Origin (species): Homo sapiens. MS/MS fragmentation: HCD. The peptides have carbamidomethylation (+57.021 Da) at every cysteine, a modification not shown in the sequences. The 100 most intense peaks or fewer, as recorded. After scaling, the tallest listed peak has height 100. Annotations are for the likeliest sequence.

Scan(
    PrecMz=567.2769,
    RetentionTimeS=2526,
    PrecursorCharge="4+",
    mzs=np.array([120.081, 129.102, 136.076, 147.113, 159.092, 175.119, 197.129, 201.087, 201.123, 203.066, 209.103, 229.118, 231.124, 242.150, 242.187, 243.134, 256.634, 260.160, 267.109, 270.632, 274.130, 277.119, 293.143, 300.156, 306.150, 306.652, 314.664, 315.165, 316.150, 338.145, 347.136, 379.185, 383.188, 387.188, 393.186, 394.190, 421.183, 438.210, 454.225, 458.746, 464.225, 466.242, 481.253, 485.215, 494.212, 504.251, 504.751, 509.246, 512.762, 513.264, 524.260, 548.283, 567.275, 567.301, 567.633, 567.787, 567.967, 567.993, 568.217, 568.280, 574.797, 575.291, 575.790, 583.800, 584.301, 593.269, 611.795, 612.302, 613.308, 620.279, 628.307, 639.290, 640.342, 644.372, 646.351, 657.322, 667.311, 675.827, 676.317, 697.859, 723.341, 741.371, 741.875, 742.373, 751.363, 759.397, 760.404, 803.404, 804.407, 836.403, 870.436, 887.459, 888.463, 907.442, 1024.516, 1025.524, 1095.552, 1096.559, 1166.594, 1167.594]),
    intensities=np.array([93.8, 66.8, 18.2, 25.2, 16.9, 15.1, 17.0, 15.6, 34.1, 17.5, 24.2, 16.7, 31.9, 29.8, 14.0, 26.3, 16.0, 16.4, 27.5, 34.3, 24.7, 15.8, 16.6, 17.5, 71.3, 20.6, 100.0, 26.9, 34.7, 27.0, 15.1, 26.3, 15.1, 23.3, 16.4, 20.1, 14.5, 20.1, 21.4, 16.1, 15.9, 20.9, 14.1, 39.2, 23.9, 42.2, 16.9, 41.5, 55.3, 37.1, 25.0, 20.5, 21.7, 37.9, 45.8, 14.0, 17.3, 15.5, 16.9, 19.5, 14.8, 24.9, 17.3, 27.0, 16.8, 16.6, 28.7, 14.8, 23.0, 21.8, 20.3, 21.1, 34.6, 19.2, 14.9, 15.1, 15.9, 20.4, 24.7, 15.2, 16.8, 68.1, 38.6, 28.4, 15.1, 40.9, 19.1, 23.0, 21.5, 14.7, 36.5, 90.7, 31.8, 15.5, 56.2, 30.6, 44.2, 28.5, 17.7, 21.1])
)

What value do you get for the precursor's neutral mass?
Subtract 1.00728 from the m/z and multiply the result by 4: 2265.078 Da.

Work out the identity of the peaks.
[(260.16, "y2 +QI"), (644.37, "y5 +RVE"), (759.40, "y6 +D"), (887.46, "y7 +Q"), (1024.52, "y8 +H"), (512.76, "y8^2"), (1095.55, "y9 +A"), (548.28, "y9^2"), (1166.59, "y10 +A"), (583.80, "y10^2"), (640.34, "y11^2 +L"), (697.86, "y12^2 +D"), (741.37, "y13^2 +S"), (438.21, "b3 +[Carbamyl]-KHE"), (509.25, "b4 +A"), (393.19, "b6^2 +FE"), (494.21, "b8^2 +SD"), (242.15, "y2-H2O"), (243.13, "y2-NH3"), (870.44, "y7-NH3"), (504.25, "y8-NH3^2"), (574.80, "y10-H2O^2"), (575.29, "y10-NH3^2"), (421.18, "b3-NH3"), (639.29, "b5-NH3"), (481.25, "a4"), (567.28, "prec^4"), (201.09, "internal-EA"), (201.12, "internal-DL-CO"), (203.07, "internal-SD"), (209.10, "internal-AH"), (229.12, "internal-DL"), (267.11, "internal-HE"), (277.12, "internal-FE"), (300.16, "internal-DLA"), (316.15, "internal-SDL"), (338.15, "internal-HEA"), (387.19, "internal-SDLA"), (485.22, "internal-HEAF"), (120.08, "imm F"), (504.75, "y8-NH3^2 M+1"), (513.26, "y8^2 M+1"), (575.79, "y10-NH3^2 M+1"), (584.30, "y10^2 M+1"), (741.88, "y13^2 M+1"), (742.37, "y13^2 M+2"), (760.40, "y6 M+1"), (888.46, "y7 M+1"), (1025.52, "y8 M+1"), (1096.56, "y9 M+1"), (1167.59, "y10 M+1")]

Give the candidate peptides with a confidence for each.
#1 [Carbamyl]-KHEAFESDLAAHQDRVEQI (prob. 99%)

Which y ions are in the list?
y2, y5, y6, y7, y8, y9, y10, y11, y12 and y13.

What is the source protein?
Alpha-actinin-1 (ACTN1, P12814), residues 436 to 454 (not unique: other genes encoding it, 2).

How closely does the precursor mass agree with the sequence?
Calculation gives m/z 567.2766, hence an error of +0.5 ppm.

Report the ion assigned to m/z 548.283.
m/z 548.283 = y9^2; the last 9 residues (AHQDRVEQI), charge 2+.